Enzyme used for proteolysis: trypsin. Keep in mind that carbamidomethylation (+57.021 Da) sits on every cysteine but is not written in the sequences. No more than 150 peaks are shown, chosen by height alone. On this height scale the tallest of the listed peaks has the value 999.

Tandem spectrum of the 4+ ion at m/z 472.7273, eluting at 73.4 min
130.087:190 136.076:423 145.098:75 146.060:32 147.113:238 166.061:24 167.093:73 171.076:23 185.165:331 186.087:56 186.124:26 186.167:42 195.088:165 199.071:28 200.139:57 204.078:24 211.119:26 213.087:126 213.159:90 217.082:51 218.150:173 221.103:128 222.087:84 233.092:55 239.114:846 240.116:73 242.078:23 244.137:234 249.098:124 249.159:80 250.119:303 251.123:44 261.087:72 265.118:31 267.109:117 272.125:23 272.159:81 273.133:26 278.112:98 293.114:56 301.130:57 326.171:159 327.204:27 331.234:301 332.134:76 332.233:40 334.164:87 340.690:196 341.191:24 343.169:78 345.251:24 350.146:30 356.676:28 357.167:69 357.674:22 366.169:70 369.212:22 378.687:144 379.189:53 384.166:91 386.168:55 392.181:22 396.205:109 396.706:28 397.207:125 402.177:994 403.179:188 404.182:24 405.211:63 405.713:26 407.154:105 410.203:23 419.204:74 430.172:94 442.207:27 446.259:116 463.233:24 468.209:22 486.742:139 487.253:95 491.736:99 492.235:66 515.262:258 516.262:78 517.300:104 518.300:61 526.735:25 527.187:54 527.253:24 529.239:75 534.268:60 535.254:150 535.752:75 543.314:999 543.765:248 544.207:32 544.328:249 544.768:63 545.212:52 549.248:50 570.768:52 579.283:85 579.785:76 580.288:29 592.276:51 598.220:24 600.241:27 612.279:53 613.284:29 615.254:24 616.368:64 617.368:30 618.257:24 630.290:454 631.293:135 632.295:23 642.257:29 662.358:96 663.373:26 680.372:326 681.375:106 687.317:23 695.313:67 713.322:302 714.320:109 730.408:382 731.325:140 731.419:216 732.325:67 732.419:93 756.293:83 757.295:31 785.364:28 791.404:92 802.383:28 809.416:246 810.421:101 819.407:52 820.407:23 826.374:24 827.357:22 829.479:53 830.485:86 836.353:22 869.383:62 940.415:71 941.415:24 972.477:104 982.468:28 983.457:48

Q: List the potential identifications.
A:
#1 THYIDTANYEHPDLAK (confidence 99%)

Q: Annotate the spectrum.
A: 130.087 y1-NH3, 136.076 Imm-Y, 147.113 y1, 186.087 int AN, 199.071 int DT-H2O, 200.139 y2-H2O, 211.119 a2, 213.087 int PD, 217.082 int DT, 218.150 y2, 221.103 b2-H2O, 239.114 b2, 240.116 b2 iso1, 249.098 int EH-H2O, 250.119 int NY-CO, 251.123 int NY-CO iso1, 265.118 int YE-CO, 267.109 int EH, 272.159 y5^2+, 273.133 int HY-CO, 278.112 int NY, 293.114 int YE, 301.130 int HY, 326.171 int PDL, 331.234 y3, 340.690 y6^2+, 341.191 y6^2+ iso1, 350.146 int HPD, 357.167 b6-H2O^2+, 366.169 b6^2+, 384.166 b3-H2O, 392.181 int YID, 396.205 y7-H2O^2+, 396.706 y7-H2O^2+ iso1, 397.207 int PDLA, 402.177 b3, 403.179 b3 iso1, 404.182 b3 iso2, 405.211 y7^2+, 405.713 y7^2+ iso1, 407.154 int NYE, 430.172 int YEH, 446.259 y4, 463.233 int HPDL, 486.742 y8^2+, 515.262 b4, 516.262 b4 iso1, 529.239 int HYID, 535.254 y9-NH3^2+, 535.752 y9-NH3^2+ iso1, 543.314 y5, 543.765 y9^2+, 570.768 y10-NH3^2+, 579.283 y10^2+, 579.785 y10^2+ iso1, 580.288 y10^2+ iso2, 612.279 b5-H2O, 613.284 b5-H2O iso1, 630.290 b5, 631.293 b5 iso1, 632.295 b5 iso2, 662.358 y6-H2O, 680.372 y6, 681.375 y6 iso1, 687.317 y12^2+, 713.322 b6-H2O, 714.320 b6-H2O iso1, 791.404 y7-H2O, 809.416 y7, 810.421 y7 iso1, 827.357 b14-NH3^2+, 972.477 y8
Likely also present: IVNVGDVVK (2+, m/z 471.78): 213.159 b2, 327.204 b3, 345.251 y3, 517.300 y5, 616.368 y6, 730.408 y7, 829.479 y8